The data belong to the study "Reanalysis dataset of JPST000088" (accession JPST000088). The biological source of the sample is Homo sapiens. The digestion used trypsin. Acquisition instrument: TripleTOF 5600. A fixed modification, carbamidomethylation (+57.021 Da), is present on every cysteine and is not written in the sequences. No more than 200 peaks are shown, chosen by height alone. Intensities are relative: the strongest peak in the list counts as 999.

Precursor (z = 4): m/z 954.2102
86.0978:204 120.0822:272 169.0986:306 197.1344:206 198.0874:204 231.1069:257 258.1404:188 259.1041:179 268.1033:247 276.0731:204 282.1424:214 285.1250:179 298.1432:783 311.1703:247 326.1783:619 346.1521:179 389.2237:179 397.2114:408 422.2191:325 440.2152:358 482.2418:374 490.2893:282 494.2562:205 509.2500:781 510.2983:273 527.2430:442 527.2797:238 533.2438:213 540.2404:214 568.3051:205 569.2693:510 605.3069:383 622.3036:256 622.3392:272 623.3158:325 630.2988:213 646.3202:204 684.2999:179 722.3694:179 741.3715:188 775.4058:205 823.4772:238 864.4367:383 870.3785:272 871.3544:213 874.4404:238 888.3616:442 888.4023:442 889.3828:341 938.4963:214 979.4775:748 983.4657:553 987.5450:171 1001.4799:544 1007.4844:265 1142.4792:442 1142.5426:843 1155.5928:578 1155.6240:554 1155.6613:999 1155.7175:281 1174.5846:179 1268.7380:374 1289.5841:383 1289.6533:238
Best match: QGLEAMEEILTSSEPLDPAEVGDLFYDCVDTEIK
P(correct): 60%
Observed mass: 3812.812 Da
Fragment assignments: 86.0978 L/I immonium, 120.0822 F immonium, 282.1424 b_3-NH3, 490.2893 y_4, 605.3069 y_5, 630.2988 b_6, 870.3785 b_8-H2O, 871.3544 b_8-NH3, 888.3616 b_8, 983.4657 b_9-H2O, 1001.4799 b_9, 1289.5841 y_10